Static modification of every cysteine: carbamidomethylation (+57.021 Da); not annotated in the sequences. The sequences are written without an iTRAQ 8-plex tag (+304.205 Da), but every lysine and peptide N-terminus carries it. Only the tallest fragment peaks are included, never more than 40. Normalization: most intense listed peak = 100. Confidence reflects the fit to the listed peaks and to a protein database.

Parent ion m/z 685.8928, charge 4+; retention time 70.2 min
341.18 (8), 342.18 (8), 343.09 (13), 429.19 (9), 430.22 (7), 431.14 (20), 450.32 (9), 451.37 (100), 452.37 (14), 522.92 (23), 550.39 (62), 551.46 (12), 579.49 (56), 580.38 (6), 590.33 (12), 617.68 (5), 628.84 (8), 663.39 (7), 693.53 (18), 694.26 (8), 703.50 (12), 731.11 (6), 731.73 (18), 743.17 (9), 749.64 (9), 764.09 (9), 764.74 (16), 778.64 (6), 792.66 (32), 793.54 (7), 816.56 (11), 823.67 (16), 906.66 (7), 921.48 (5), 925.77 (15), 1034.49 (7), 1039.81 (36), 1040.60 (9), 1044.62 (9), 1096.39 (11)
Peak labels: 451.37 = y1 | 550.39 = y2 | 663.39 = y3 | 778.64 = y4 | 743.17 = y10²⁺ | 792.66 = y11²⁺ | 590.33 = b3 | 703.50 = b4 | 816.56 = b5 | 1044.62 = b7 | 579.49 = b8²⁺ | 628.84 = b9²⁺ | 823.67 = b12²⁺ | 925.77 = b14²⁺ | 1039.81 = b16²⁺ | 1096.39 = b17²⁺ | 452.37 = y1 iso1 | 551.46 = y2 iso1
Match: DAVLLNNIVQNFGM(ox)LDLVK
Estimated confidence: 99%
Formula: C109[13C]14H206N30[15N]2O35S; Mass error: -1.2 ppm; Explained intensity: 65%; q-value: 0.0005; Protein match: Glucocorticoid modulatory element-binding protein 2 (Gmeb2, O88873); Residues: 276-294; Order taken from the database: D1-V3, Q10-F12, G13-M14

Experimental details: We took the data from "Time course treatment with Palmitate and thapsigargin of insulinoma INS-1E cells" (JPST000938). Source species: Rattus rattus. Conditions of this sample: material: INS-1E insulinoma cells; strain: INS-1E. Proteins were subjected to digestion with trypsin. Data were collected with CID fragmentation on LTQ Orbitrap Velos. Low-resolution MS/MS; allow 0.5 m/z on fragment masses.